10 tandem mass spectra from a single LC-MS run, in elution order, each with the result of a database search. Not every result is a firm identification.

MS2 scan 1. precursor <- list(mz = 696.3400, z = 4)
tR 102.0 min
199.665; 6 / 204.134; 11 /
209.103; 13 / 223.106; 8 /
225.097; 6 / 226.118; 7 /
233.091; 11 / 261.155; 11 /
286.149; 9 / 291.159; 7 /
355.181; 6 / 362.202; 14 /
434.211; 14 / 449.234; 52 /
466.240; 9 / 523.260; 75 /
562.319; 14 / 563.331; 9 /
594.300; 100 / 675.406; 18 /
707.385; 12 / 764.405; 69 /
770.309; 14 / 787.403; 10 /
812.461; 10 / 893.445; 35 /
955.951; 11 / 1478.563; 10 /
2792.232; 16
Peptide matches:
* AGPAHAGHTAPMRPSYSAQEGLAGYQR via the M+1 peak (0.90)
Annotated peaks:
| m/z | ion |
|---|---|
| 209.103 | AH internal |
| 226.118 | b3 |
| 286.149 | y2-NH3 |
| 434.211 | b5 |
| 466.240 | y3 |
| 523.260 | y4 |
| 594.300 | y5 |
| 707.385 | y6 |
| 764.405 | y7 |
| 893.445 | y8 |
| 955.951 | y17 2+ |

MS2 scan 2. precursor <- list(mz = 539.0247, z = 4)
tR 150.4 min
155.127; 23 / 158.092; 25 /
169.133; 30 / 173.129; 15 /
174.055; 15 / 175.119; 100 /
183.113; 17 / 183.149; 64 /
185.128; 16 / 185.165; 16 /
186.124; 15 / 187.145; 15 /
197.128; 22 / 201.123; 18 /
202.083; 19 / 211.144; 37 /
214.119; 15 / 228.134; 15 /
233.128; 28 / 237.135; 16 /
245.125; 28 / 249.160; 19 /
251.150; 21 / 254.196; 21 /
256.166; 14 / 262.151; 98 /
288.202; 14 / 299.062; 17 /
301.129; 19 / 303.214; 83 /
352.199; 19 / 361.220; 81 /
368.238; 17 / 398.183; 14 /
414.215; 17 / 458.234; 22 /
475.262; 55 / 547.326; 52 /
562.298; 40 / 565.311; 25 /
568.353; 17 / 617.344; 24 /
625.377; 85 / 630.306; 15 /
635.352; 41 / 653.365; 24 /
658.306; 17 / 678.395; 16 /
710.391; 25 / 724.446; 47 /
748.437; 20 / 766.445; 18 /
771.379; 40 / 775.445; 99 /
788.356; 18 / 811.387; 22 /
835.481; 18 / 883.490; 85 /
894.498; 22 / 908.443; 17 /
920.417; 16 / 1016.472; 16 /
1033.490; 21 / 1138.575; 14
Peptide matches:
* IPPYHYIHVLDQN(deam)SNVSR (0.70)
* IPPYHYIHVLDQ(deam)NSNVSR (0.25)
Annotated peaks (first sequence):
| m/z | ion |
|---|---|
| 158.092 | y1-NH3 |
| 175.119 | y1 |
| 183.149 | a2 |
| 211.144 | b2 |
| 245.125 | y2-NH3 |
| 262.151 | y2 |
| 361.220 | y3 |
| 398.183 | PYH internal |
| 414.215 | HYI internal |
| 458.234 | y4-NH3 |
| 475.262 | y4 |
| 562.298 | y5 |
| 617.344 | b10 2+ |
| 771.379 | b6 |
| 788.356 | y7-NH3 |
| 811.387 | PYHYIH internal |
| 1016.472 | y9-NH3 |
| 1033.490 | y9 |

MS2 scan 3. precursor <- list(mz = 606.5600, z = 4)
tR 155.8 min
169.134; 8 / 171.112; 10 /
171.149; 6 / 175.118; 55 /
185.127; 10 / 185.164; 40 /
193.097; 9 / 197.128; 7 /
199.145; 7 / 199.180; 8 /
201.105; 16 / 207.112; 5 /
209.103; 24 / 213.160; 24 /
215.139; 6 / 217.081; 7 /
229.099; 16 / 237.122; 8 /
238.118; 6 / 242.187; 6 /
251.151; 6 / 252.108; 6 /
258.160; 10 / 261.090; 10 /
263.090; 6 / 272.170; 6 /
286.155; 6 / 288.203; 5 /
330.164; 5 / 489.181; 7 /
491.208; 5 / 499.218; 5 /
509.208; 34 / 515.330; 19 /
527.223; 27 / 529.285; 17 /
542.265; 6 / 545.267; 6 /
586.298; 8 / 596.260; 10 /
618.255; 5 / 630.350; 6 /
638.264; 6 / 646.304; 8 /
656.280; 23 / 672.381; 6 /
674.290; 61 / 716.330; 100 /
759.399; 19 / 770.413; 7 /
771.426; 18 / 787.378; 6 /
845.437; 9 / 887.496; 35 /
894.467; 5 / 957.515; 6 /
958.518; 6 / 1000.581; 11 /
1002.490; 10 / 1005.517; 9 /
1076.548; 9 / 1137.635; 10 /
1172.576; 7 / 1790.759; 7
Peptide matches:
* HASSGSFLPSANEHLKEDLNLR via the M+1 peak (0.90)
Annotated peaks:
| m/z | ion |
|---|---|
| 175.118 | y1 |
| 209.103 | b2 |
| 288.203 | y2 |
| 499.218 | PSANE internal |
| 509.208 | b6-H2O |
| 515.330 | y4 |
| 527.223 | b6 |
| 630.350 | y5 |
| 656.280 | b7-H2O |
| 674.290 | b7 |
| 759.399 | y6 |
| 787.378 | b8 |
| 887.496 | y7 |
| 1000.581 | y8 |
| 1002.490 | b19-NH3 2+ |
| 1137.635 | y9 |

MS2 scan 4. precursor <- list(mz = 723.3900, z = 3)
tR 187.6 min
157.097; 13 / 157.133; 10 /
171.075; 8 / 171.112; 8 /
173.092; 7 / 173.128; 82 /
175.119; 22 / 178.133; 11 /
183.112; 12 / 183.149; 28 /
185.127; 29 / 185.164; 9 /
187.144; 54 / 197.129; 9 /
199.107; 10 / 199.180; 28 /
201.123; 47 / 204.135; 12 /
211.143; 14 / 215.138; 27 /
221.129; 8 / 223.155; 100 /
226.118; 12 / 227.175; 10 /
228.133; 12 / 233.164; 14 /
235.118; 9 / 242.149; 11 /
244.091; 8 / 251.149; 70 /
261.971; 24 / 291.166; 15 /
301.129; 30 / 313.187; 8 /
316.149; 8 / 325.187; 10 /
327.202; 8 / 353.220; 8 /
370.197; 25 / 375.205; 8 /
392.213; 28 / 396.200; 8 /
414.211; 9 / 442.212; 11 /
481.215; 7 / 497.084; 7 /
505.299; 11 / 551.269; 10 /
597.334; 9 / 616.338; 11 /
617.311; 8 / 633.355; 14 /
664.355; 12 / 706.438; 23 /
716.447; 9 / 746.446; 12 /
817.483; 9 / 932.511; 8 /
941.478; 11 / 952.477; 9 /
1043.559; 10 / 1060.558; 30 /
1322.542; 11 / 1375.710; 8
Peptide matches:
* HIHYIKDTVENAIQITSGK via the M+1 peak (0.90)
Annotated peaks:
| m/z | ion |
|---|---|
| 204.135 | y2 |
| 223.155 | a2 |
| 251.149 | b2 |
| 291.166 | y3 |
| 313.187 | AIQ internal |
| 316.149 | DTV internal |
| 370.197 | b3-H2O |
| 392.213 | y4 |
| 414.211 | IHY internal |
| 505.299 | y5 |
| 551.269 | b4 |
| 616.338 | y6-NH3 |
| 633.355 | y6 |
| 664.355 | b5 |
| 746.446 | y7 |
| 817.483 | y8 |
| 1060.558 | y10 |
| 1375.710 | y13 |

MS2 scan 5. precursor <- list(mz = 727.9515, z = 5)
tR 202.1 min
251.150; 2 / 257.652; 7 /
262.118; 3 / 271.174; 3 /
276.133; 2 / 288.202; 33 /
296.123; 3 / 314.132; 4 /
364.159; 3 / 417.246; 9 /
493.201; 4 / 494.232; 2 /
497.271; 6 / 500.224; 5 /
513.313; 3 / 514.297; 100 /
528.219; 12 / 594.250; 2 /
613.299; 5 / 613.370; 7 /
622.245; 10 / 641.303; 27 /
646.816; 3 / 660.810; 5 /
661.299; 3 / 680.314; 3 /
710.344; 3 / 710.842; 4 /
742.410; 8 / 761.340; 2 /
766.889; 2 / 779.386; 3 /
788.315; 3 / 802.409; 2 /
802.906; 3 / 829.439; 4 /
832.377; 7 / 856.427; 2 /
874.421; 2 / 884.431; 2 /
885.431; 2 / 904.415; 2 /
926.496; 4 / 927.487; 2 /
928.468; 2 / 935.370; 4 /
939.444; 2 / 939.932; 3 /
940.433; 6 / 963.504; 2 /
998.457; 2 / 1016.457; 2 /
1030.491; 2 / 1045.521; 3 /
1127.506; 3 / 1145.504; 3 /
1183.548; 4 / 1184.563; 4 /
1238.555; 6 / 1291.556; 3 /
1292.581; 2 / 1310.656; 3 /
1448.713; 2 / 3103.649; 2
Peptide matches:
* FGGEHIPNSPFHVLAC(cam)DPLPHEEEPSEVPQ(deam)LR (0.99)
Annotated peaks:
| m/z | ion |
|---|---|
| 251.150 | HI internal |
| 257.652 | y4 2+ |
| 262.118 | b3 |
| 271.174 | y2-NH3 |
| 288.202 | y2 |
| 296.123 | EPS-H2O internal |
| 314.132 | EPS internal |
| 364.159 | PHE internal |
| 417.246 | y3 |
| 493.201 | PHEE internal |
| 497.271 | y4-NH3 |
| 500.224 | a5 |
| 514.297 | y4 |
| 528.219 | b5 |
| 613.370 | y5 |
| 622.245 | PHEEE internal |
| 641.303 | b6 |
| 660.810 | b12 2+ |
| 680.314 | PNSPFH internal |
| 710.344 | b13 2+ |
| 710.842 | b13 2+ 13C |
| 742.410 | y6 |
| 766.889 | b14 2+ |
| 802.409 | b15 2+ |
| 802.906 | b15 2+ 13C |
| 829.439 | y7 |
| 926.496 | y8 |
| 939.444 | b9 |
| 939.932 | b17 2+ |
| 940.433 | b17 2+ 13C |
| 1183.548 | b11 |
| 1184.563 | y10 |

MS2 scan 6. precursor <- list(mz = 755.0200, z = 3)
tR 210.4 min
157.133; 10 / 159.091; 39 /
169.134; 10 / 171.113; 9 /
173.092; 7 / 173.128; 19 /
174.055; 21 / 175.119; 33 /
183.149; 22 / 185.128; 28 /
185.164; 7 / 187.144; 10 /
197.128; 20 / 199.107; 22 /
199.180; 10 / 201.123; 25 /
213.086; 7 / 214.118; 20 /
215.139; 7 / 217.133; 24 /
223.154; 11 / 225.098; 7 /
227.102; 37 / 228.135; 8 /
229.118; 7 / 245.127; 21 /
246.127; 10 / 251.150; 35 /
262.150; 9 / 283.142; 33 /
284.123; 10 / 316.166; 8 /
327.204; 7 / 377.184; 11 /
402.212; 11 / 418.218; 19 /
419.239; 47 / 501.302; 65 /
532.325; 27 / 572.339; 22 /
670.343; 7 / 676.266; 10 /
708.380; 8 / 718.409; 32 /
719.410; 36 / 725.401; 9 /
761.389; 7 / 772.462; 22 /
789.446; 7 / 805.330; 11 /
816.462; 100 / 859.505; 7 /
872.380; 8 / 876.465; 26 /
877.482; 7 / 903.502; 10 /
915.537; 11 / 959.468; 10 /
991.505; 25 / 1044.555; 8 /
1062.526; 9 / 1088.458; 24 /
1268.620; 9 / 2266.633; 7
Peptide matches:
* ISYHGSC(cam)PQ(deam)GLADSAWIPFR (0.85)
* none of these (0.15)
Annotated peaks:
| m/z | ion |
|---|---|
| 159.091 | immonium W |
| 173.128 | a2 |
| 175.119 | y1 |
| 201.123 | b2 |
| 284.123 | PQ(deam)G internal |
| 402.212 | y3-NH3 |
| 419.239 | y3 |
| 532.325 | y4 |
| 718.409 | y5 |
| 789.446 | y6 |
| 805.330 | b7 |
| 876.465 | y7 |
| 991.505 | y8 |
| 1062.526 | y9 |
| 1088.458 | b10 |

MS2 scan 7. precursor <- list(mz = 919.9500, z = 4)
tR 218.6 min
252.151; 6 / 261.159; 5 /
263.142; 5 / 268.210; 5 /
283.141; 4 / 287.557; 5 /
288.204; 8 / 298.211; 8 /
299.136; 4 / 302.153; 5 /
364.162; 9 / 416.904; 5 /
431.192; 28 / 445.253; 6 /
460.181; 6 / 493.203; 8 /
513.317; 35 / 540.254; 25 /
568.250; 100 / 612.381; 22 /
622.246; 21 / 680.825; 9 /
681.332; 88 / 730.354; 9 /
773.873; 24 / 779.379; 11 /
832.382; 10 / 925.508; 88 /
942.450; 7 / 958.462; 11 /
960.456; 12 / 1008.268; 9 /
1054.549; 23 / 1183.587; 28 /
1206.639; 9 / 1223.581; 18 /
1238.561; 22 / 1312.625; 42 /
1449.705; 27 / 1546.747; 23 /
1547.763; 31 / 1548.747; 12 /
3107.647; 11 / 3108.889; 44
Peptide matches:
* (ac)-FGGEHIPNSPFHVLAC(cam)DPLPHEEEPSEVPQLR (0.90)
Annotated peaks:
| m/z | ion |
|---|---|
| 288.204 | y2 |
| 299.136 | PNS internal |
| 364.162 | PHE internal |
| 445.253 | PLPH internal |
| 460.181 | LAC(cam)D internal |
| 493.203 | PHEE internal |
| 513.317 | y4 |
| 612.381 | y5 |
| 622.246 | PHEEE internal |
| 773.873 | y13 2+ |
| 779.379 | b14-NH3 2+ |
| 925.508 | y8 |
| 1054.549 | y9 |
| 1183.587 | y10 |
| 1238.561 | b22-H2O 2+ |
| 1312.625 | y11 |
| 1449.705 | y12 |
| 1546.747 | y13 |
| 1547.763 | y13 13C |

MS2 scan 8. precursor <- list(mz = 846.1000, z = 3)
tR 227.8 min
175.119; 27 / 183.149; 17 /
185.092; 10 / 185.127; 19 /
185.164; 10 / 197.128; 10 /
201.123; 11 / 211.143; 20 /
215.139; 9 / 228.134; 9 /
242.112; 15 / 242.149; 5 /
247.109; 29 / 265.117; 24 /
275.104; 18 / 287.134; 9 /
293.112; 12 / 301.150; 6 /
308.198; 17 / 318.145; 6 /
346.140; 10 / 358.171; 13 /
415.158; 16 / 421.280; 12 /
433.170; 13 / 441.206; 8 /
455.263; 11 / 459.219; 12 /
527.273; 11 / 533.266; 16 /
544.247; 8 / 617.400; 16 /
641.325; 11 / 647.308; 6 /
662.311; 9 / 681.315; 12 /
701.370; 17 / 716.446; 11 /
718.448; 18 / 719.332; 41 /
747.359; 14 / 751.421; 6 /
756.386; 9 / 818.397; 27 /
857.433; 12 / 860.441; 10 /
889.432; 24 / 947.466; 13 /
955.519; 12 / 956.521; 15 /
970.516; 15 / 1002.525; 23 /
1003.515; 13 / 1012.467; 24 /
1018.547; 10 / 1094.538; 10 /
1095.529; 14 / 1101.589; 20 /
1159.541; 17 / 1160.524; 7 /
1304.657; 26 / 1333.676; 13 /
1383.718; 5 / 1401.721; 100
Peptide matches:
* Q(deam)YASLTGTQALPPLFSLGYHQSR (0.85)
* none of these (0.15)
Annotated peaks:
| m/z | ion |
|---|---|
| 175.119 | y1 |
| 265.117 | a2 |
| 275.104 | b2-H2O |
| 287.134 | GTQ internal |
| 293.112 | b2 |
| 301.150 | TQA internal |
| 308.198 | LPP internal |
| 346.140 | b3-H2O |
| 358.171 | GTQA internal |
| 421.280 | LPPL internal |
| 433.170 | b4-H2O |
| 455.263 | PPLF internal |
| 527.273 | y4 |
| 647.308 | b6-H2O |
| 701.370 | y12 2+ |
| 747.359 | y6 |
| 860.441 | y7 |
| 947.466 | y8 |
| 1094.538 | y9 |
| 1304.657 | y11 |
| 1383.718 | y12-H2O |
| 1401.721 | y12 |

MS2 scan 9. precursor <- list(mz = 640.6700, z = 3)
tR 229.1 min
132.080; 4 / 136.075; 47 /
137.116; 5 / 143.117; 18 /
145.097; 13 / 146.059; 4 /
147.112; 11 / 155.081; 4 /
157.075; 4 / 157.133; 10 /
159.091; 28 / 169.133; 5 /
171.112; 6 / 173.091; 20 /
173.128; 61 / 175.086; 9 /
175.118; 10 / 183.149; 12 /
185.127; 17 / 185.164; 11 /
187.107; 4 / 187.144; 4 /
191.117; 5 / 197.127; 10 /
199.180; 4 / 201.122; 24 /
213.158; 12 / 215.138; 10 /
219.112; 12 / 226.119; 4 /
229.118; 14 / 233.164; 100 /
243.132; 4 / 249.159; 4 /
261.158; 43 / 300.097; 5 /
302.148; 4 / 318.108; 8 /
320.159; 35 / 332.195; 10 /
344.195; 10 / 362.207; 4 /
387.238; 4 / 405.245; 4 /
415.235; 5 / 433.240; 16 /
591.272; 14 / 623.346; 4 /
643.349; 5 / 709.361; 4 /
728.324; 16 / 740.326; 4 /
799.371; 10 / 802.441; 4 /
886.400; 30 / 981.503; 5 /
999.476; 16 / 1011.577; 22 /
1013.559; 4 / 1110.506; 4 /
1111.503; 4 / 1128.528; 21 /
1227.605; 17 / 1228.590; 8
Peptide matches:
* FLTAFLVQ(deam)ISAHSDQNK (0.98)
Annotated peaks:
| m/z | ion |
|---|---|
| 147.112 | y1 |
| 233.164 | a2 |
| 261.158 | b2 |
| 302.148 | TAF-H2O internal |
| 320.159 | TAF internal |
| 332.195 | AFL internal |
| 344.195 | b3-H2O |
| 362.207 | b3 |
| 415.235 | b4-H2O |
| 433.240 | b4 |
| 591.272 | y5 |
| 728.324 | y6 |
| 799.371 | y7 |
| 886.400 | y8 |
| 999.476 | y9 |
| 1110.506 | y10-H2O |
| 1111.503 | y10-NH3 |
| 1128.528 | y10 |
| 1227.605 | y11 |

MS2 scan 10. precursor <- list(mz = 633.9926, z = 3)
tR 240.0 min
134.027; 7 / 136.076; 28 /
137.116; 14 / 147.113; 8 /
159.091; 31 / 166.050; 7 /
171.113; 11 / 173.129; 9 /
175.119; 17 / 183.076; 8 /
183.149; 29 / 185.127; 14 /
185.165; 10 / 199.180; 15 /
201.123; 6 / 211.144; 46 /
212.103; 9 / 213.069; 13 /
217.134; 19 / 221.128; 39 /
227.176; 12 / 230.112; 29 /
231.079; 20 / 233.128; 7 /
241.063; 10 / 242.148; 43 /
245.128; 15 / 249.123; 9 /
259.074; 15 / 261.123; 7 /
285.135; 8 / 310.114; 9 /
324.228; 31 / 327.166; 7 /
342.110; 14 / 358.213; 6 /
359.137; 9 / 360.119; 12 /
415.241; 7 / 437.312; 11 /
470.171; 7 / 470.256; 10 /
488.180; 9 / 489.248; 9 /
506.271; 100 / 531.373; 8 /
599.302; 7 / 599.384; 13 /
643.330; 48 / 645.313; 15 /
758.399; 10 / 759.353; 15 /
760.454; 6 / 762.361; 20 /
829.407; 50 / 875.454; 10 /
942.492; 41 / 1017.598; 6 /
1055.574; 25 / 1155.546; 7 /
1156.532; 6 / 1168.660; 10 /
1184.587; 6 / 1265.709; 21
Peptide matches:
* C(cam)PTQ(deam)FPLILWHPYAR (0.95)
* C(cam)PTQFPLILWHPYAR via the M+1 peak (0.05)
Annotated peaks (first sequence):
| m/z | ion |
|---|---|
| 136.076 | immonium Y |
| 159.091 | immonium W |
| 175.119 | y1 |
| 245.128 | y4-NH3 2+ |
| 324.228 | PLI internal |
| 358.213 | FPL internal |
| 359.137 | b3 |
| 437.312 | PLIL internal |
| 470.171 | b4-H2O |
| 488.180 | b4 |
| 489.248 | y4-NH3 |
| 506.271 | y4 |
| 643.330 | y5 |
| 760.454 | PLILWH internal |
| 829.407 | y6 |
| 942.492 | y7 |
| 1055.574 | y8 |
| 1168.660 | y9 |
| 1265.709 | y10 |

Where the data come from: The sample under study is from Homo sapiens. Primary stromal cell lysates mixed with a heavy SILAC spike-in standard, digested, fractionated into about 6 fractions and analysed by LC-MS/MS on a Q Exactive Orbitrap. Sample details: material: ectopic endometriotic stromal cells; method: SILAC spike-in standard, Q Exactive LC-MS/MS. The proteins had been digested by trypsin. Frag. method: HCD.